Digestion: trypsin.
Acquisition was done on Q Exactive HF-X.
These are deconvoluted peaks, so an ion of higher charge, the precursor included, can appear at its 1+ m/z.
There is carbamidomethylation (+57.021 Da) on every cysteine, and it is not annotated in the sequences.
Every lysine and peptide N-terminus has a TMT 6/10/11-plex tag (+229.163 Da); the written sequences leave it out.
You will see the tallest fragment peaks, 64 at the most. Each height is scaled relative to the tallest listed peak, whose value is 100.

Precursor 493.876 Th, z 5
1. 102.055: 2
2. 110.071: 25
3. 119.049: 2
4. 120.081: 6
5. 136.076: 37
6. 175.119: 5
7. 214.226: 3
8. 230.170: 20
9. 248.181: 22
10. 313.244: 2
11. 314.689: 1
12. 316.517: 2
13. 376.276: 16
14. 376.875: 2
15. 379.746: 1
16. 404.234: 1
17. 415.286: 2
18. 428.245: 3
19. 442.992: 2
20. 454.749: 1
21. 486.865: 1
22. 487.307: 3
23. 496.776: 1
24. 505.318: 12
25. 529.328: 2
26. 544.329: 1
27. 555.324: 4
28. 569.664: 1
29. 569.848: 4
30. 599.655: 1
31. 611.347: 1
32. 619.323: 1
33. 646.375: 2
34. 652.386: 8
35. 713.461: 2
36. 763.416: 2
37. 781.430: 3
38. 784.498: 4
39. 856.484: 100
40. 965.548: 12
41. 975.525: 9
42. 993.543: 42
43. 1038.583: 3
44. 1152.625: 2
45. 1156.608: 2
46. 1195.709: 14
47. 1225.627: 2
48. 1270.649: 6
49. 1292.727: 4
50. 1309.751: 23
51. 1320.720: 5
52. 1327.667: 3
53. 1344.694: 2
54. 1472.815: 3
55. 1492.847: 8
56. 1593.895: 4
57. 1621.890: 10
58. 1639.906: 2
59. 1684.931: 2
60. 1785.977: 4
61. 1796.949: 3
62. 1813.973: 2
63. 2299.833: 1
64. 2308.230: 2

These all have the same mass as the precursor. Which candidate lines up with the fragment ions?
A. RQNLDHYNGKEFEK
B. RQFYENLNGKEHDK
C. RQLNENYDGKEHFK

A
Matched ions (b and y): 16 for A, 2 for B and 1 for C.

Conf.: very strong
Matched peaks: [(102.055, "imm E"), (110.071, "imm H"), (120.081, "imm F"), (136.076, "imm Y"), (230.170, "cleaved tag"), (314.689, "b(3)++"), (376.276, "y(1)+"), (415.286, "int GK"), (487.307, "y(2)-H2O+"), (505.318, "y(2)+"), (529.328, "int NGK"), (544.329, "int GKE"), (569.848, "y(5)++"), (611.347, "b(3)-NH3+"), (646.375, "y(7)-H2O++"), (652.386, "y(3)+"), (763.416, "y(4)-H2O+"), (781.430, "y(4)+"), (856.484, "b(5)+"), (965.548, "a(6)+"), (975.525, "b(6)-H2O+"), (993.543, "b(6)+"), (1156.608, "b(7)+"), (1195.709, "y(6)+"), (1270.649, "b(8)+"), (1292.727, "y(7)-NH3+"), (1309.751, "y(7)+"), (1327.667, "b(9)+"), (1472.815, "y(8)+"), (1684.931, "b(10)+"), (1785.977, "a(11)+"), (1796.949, "b(11)-NH3+"), (1813.973, "b(11)+")]